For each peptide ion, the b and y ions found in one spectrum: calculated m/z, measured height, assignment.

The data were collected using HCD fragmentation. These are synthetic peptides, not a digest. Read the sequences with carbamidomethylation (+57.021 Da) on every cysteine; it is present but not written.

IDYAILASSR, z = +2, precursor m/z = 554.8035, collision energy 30
175.119 2 y1
229.118 35 b2
262.151 4 y2
323.698 2 y6²⁺
349.183 18 y3
392.182 28 b3
420.220 52 y4
440.748 2 y8²⁺
463.219 37 b4
533.304 100 y5
576.303 11 b5
646.388 74 y6
689.387 1 b6
717.425 51 y7
880.489 55 y8
995.516 33 y9

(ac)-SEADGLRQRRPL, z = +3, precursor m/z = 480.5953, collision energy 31
130.050 58 b1
229.155 21 y2
259.092 12 b2
330.130 8 b3
335.211 4 y5²⁺
385.256 8 y3
413.262 4 y6²⁺
498.315 100 y8²⁺
555.828 46 y9²⁺
591.347 71 y10²⁺
606.316 12 b10²⁺
655.868 50 y11²⁺

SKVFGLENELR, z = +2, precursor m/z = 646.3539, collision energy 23
175.119 7 y1
216.134 63 b2
288.203 17 y2
315.203 44 b3
417.246 5 y3
462.271 21 b4
489.256 2 y8²⁺
519.293 5 b5
531.289 9 y4
538.790 4 y9²⁺
602.838 7 y10²⁺
632.377 10 b6
660.331 19 y5
761.419 5 b7
773.415 11 y6
830.437 50 y7
977.505 100 y8
1004.505 13 b9
1076.573 76 y9
1117.589 5 b10

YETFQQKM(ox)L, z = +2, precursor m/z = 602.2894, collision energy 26
132.102 3 y1
279.137 20 y2
293.113 93 b2
332.178 2 y5²⁺
394.161 25 b3
405.713 2 y6²⁺
407.232 22 y3
456.236 16 y7²⁺
463.224 3 b7²⁺
520.758 4 y8²⁺
535.291 21 y4
536.742 20 b8²⁺
541.229 3 b4
663.349 27 y5
669.288 8 b5
797.346 10 b6
810.418 34 y6
911.466 100 y7
925.441 22 b7
1040.508 13 y8
1072.477 5 b8

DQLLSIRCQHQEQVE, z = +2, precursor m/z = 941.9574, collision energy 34
148.060 10 y1
244.093 100 b2
247.129 6 y2
357.177 58 b3
375.187 3 y3
470.261 6 b4
557.293 3 b5
626.317 20 b10²⁺
632.289 3 y5
690.346 40 b11²⁺
754.867 48 b12²⁺
763.873 11 y12²⁺
769.348 6 y6
818.897 37 b13²⁺
820.415 2 y13²⁺
826.478 8 b7
868.431 6 b14²⁺
884.444 2 y14²⁺
986.509 4 b8
1114.567 21 b9
1213.538 5 y9
1251.626 19 b10
1326.622 2 y10
1379.685 4 b11
1413.654 7 y11
1526.738 1 y12

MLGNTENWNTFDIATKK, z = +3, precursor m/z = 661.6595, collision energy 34
147.113 58 y1
245.132 85 b2
275.208 55 y2
302.153 24 b3
376.255 62 y3
411.740 5 y7²⁺
416.196 4 b4
447.293 96 y4
517.244 5 b5
560.377 82 y5
612.325 9 y10²⁺
646.286 7 b6
669.346 13 y11²⁺
675.404 80 y6
733.867 11 y12²⁺
760.329 13 b7
784.391 20 y13²⁺
822.472 76 y7
841.413 7 y14²⁺
869.923 29 y15²⁺
923.520 82 y8
926.465 13 y16²⁺
946.409 5 b8
1037.563 100 y9
1223.642 47 y10
1337.685 38 y11
1466.727 11 y12

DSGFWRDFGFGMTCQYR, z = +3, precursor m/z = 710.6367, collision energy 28
175.119 12 y1
203.066 8 b2
260.088 3 b3
313.639 4 y4²⁺
338.182 7 y2
364.163 25 y5²⁺
407.156 3 b4
429.683 4 y6²⁺
458.194 3 y7²⁺
466.241 14 y3
531.728 8 y8²⁺
534.730 3 b9²⁺
626.271 37 y4
636.775 9 b11²⁺
727.319 100 y5
769.337 13 y12²⁺
858.360 22 y6
862.377 45 y13²⁺
864.363 9 b7
915.381 54 y7
935.911 10 y14²⁺
964.422 32 y15²⁺
1011.432 8 b8
1062.450 3 y8
1068.453 35 b9
1119.471 8 y9
1215.522 14 b10
1272.543 18 b11
1403.584 3 b12

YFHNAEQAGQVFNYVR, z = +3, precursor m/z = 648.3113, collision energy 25
175.119 6 y1
274.187 5 y2
349.685 6 y5²⁺
381.664 4 b6²⁺
399.219 6 y6²⁺
437.251 8 y3
445.693 17 b7²⁺
448.198 3 b3
463.248 4 y7²⁺
481.212 17 b8²⁺
491.759 2 y8²⁺
509.723 13 b9²⁺
527.277 1 y9²⁺
551.294 29 y4
562.241 3 b4
573.752 34 b10²⁺
591.307 1 y10²⁺
623.286 15 b11²⁺
633.278 6 b5
698.362 100 y5
762.321 13 b6
797.430 52 y6
816.898 1 y14²⁺
835.373 3 b14²⁺
890.379 20 b7
925.489 16 y7
961.416 14 b8
982.510 21 y8
1018.438 14 b9
1053.548 9 y9
1146.496 18 b10
1245.565 4 b11

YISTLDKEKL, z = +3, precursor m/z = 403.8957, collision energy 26
132.102 6 y1
259.171 1 y4²⁺
260.197 6 y2
277.155 9 b2
316.684 1 y5²⁺
373.226 10 y6²⁺
389.239 4 y3
411.224 2 b7²⁺
423.750 18 y7²⁺
467.266 100 y8²⁺
517.334 9 y4
523.808 30 y9²⁺
632.361 24 y5
745.445 26 y6
821.440 3 b7
846.493 10 y7
933.525 13 y8

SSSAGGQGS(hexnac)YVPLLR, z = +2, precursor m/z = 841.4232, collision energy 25
175.071 2 b2
175.119 9 y1
262.103 2 b3
288.203 4 y2
333.140 5 b4
390.162 5 b5
401.287 2 y3
447.183 3 b6
498.340 100 y4
575.242 11 b7
597.408 15 y5
632.263 4 b8
760.472 13 y6
1050.583 2 y7
1107.604 5 y8
1235.663 1 y9
1292.684 1 y10
1349.706 2 y11

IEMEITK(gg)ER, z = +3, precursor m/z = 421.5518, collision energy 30
175.119 28 y1
243.134 52 b2
273.653 1 y3²⁺
304.162 36 y2
324.177 6 y4²⁺
374.174 13 b3
380.719 4 y5²⁺
503.217 13 b4
510.761 1 y7²⁺
546.299 54 y3
647.347 100 y4
760.431 46 y5